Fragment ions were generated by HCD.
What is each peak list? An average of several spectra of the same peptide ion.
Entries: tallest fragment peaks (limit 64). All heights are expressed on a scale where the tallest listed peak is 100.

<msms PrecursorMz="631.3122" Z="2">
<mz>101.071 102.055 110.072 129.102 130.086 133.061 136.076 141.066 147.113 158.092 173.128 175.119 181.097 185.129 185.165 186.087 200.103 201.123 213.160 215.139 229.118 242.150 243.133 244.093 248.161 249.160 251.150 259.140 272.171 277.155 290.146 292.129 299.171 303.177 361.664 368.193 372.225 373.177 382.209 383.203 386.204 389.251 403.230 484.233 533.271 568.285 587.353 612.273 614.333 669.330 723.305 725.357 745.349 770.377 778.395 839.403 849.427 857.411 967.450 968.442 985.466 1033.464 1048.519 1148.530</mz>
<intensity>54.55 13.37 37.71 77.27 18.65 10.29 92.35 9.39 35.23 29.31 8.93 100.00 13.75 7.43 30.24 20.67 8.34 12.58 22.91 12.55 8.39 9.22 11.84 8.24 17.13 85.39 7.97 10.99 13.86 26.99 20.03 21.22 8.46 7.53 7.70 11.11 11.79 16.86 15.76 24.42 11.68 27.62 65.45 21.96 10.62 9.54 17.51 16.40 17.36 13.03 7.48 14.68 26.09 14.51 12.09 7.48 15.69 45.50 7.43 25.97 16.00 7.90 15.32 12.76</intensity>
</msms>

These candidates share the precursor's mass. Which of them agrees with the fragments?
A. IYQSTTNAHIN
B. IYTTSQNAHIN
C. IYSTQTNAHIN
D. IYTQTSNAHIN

Candidate A.

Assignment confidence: secure, 99%
What each peak is:
101.07 imm Q
110.07 imm H
133.06 y1
136.08 imm Y
229.12 y2-17
249.16 a2
277.16 b2
383.20 y3
484.23 y9-18^2
568.29 y5
669.33 y6
770.38 y7
839.40 y8-18
857.41 y8
967.45 y9-18
968.44 y9-17
985.47 y9
1148.53 y10